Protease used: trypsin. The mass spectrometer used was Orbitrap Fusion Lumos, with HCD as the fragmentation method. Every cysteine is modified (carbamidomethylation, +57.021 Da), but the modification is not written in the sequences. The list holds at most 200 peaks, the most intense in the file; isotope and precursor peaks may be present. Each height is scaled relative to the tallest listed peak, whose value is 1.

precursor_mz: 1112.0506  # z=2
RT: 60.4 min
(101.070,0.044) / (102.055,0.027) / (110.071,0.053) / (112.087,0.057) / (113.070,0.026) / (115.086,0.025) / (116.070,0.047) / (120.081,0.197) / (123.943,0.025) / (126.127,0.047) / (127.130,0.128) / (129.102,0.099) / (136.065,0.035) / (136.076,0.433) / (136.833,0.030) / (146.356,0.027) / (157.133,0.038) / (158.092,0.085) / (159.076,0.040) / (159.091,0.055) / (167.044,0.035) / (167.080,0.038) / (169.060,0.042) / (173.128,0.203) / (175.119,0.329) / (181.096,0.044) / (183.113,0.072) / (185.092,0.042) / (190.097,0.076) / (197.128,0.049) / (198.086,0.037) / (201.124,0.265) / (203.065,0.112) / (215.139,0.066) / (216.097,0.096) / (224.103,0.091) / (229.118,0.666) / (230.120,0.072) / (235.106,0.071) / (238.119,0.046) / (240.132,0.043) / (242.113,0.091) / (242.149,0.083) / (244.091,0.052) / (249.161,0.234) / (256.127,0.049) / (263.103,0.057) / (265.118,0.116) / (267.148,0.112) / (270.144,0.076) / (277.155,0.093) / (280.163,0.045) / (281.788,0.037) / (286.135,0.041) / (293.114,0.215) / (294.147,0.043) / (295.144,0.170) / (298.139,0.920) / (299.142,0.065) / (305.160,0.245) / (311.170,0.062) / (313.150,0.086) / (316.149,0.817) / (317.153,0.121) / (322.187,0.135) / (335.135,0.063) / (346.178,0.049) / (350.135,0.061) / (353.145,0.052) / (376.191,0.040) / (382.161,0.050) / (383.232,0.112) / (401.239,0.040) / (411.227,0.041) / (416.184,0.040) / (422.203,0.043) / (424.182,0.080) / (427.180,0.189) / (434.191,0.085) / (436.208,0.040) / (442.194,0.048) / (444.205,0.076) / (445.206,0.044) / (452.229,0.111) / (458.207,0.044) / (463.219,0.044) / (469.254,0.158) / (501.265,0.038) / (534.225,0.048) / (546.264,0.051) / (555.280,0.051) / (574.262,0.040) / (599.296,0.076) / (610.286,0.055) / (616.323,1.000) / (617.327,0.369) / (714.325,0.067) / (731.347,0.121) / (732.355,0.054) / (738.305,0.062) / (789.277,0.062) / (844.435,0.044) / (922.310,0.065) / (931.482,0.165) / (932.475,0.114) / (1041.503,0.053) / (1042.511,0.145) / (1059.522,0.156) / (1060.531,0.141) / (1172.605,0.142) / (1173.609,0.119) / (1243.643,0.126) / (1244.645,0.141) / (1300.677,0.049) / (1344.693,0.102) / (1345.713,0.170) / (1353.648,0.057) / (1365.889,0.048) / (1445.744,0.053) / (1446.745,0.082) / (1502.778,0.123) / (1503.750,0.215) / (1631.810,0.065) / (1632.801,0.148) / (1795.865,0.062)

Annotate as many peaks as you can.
{"101.070": "Imm-Q", "102.055": "Imm-E", "112.087": "Imm-R-NH3", "120.081": "Imm-F", "136.076": "Imm-Y", "158.092": "y1-NH3", "159.076": "internal GT", "175.119": "y1", "198.086": "internal QS-H2O", "201.124": "a2", "203.065": "internal DS", "216.097": "internal QS", "229.118": "b2", "230.120": "b2 iso1", "235.106": "internal DF-CO", "242.149": "internal IQ", "249.161": "internal LY-CO", "263.103": "internal DF", "265.118": "internal YE-CO", "267.148": "internal FF-CO", "277.155": "internal LY", "293.114": "internal YE", "295.144": "internal FF", "298.139": "b3-H2O", "299.142": "b3-H2O iso1", "305.160": "y2-NH3", "316.149": "b3", "317.153": "b3 iso1", "322.187": "y2", "350.135": "internal YEG", "411.227": "b4-H2O", "444.205": "internal QSLD", "445.206": "internal QSLD iso1", "452.229": "y3-NH3", "463.219": "internal LYEG", "469.254": "y3", "599.296": "y4-NH3", "616.323": "y4", "617.327": "y4 iso1", "714.325": "y5-NH3", "731.347": "y5", "732.355": "y5 iso1", "844.435": "y6", "1041.503": "y8-H2O", "1059.522": "y8", "1060.531": "y8 iso1", "1172.605": "y9", "1173.609": "y9 iso1", "1243.643": "y10", "1244.645": "y10 iso1", "1344.693": "y11", "1445.744": "y12", "1446.745": "y12 iso1", "1502.778": "y13", "1631.810": "y14"}

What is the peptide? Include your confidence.
IDSLYEGTTAIQSLDFFFR
Confidence: 99%

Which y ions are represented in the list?
y1, y2, y3, y4, y5, y6, y8, y9, y10, y11, y12, y13 and y14.

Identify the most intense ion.
Ion y4 is the peak at m/z 616.323: the last 4 residues (FFFR), charge 1+.

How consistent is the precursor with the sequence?
The calculated m/z equals 1112.0521; accordingly, the error equals -1.3 ppm.

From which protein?
Broad-specificity linear acyl-CoA dehydrogenase FadE5 (KCV87_21160, A0AA45LE25), residues 443 to 461.